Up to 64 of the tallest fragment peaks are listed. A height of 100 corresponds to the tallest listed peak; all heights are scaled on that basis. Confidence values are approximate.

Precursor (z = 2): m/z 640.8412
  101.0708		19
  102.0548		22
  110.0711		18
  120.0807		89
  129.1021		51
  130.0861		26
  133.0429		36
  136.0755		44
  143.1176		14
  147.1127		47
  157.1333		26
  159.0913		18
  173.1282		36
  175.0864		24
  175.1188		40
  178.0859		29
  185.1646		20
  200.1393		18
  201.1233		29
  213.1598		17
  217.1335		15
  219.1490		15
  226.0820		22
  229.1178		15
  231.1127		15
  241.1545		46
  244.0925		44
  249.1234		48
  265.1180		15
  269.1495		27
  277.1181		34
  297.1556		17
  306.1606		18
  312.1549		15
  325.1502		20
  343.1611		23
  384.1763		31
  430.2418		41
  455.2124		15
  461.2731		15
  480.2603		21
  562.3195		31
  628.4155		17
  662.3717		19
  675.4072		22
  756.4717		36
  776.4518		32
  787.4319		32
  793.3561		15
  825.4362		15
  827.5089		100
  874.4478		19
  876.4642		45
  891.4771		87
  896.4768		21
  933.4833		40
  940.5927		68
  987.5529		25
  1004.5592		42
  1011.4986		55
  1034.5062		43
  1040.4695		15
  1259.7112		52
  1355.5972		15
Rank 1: EFIDTLTSQVK 99%
Modified residues: none; Precursor error: +1.5 ppm; Cleavages seen: 7 of 10; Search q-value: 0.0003; Observed mass: 1279.668 Da
Peak identities:
101.0708: immonium Q
102.0548: a_1
120.0807: immonium F
129.1021: y_1-H2O
130.0861: y_1-NH3
147.1127: y_1
249.1234: a_2
277.1181: b_2
461.2731: y_4
562.3195: y_5
675.4072: y_6
776.4518: y_7
874.4478: y_8-NH3
891.4771: y_8
1004.5592: y_9

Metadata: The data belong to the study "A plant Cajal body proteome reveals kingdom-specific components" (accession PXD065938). The sample derives from Nicotiana benthamiana. Conditions of this sample: material: leaf nuclear fractions and isolated Cajal bodies; extract: fluorescence-activated sorted nuclei and particles, crosslink reversed; method: label-free, Orbitrap Exploris 480, top20 HCD; pooled peak list. The peptides come from proteins digested with trypsin. Charge deconvolution was applied to those fragments whose charge was readable.